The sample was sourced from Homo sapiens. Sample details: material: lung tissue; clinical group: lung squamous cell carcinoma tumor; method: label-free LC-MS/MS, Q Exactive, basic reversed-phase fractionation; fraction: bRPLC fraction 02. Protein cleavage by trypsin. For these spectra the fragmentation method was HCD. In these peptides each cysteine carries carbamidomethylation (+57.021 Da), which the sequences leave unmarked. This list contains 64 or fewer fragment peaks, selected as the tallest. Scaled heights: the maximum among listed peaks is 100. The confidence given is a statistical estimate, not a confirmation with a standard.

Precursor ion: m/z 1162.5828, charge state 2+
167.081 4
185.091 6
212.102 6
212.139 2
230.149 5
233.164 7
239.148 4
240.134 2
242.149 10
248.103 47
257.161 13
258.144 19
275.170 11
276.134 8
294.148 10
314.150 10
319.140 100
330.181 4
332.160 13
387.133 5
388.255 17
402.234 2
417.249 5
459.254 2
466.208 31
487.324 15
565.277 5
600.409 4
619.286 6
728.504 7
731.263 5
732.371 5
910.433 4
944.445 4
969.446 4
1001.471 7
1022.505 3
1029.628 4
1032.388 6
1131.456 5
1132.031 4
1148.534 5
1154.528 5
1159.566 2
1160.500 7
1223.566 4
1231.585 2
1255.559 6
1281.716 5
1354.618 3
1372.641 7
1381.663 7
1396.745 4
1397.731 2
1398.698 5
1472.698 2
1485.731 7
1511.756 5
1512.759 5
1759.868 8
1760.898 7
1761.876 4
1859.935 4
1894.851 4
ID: [Carbamyl]-GFAFVTFDDHDSVDKIVIQK, probability 99%
Mods: carbamylation on the N-terminus
Molecular formula: C106H158N26O33
Theoretical neutral mass: 2323.1485 Da
Precursor error: +1.1 ppm
Share of listed intensity explained: 56%
Neutral mass: 2323.151 Da
Order not fixed by the main ion series: G1-F2, T6-F7, H10-D11, S12-D14, Q19-K20
Interpreted peaks: int. IQ at 242.149 | b2 at 248.103 | y2-H2O at 257.161 | y2-NH3 at 258.144 | y2 at 275.170 | b3 at 319.140 | y3 at 388.255 | b4 at 466.208 | y4 at 487.324 | b5 at 565.277 | y5 at 600.409 | y6 at 728.504 | y9 at 1029.628 | y11 at 1281.716 | y12 at 1396.745 | y13 at 1511.756 | y13 M+1 at 1512.759